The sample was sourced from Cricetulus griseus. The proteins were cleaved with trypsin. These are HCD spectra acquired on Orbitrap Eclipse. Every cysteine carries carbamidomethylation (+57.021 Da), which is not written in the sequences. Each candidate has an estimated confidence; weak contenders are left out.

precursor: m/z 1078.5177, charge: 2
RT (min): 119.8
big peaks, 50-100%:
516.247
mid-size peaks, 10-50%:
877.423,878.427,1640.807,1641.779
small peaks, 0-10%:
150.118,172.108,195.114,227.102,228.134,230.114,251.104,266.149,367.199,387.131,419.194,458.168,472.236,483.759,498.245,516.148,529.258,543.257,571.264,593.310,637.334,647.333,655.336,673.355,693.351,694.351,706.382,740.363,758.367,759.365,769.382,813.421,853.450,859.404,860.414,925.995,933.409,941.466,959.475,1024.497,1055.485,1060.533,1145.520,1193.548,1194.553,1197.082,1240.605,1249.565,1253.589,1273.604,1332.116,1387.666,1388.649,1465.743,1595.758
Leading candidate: FPPLGGGGGIGYEANPGVPPATM
Assignment confidence: 0.90
Theoretical neutral mass: 2155.0408 Da
Precursor error: -9.3 ppm
Intensity explained: 39%
Cleavages seen: 7 of 22
Measured neutral mass: 2155.021 Da
Residues whose order the peaks leave open: F1-G9, G11-A14, P16-V18, P20-A21, T22-M23
Peak identities:
228.134	internal-LGG
251.104	y2
266.149	internal-PPA
419.194	y4
498.245	y5-H2O
516.247	y5
740.363	b9
769.382	y8
853.450	b10
1273.604	b14
1387.666	b15
1640.807	b18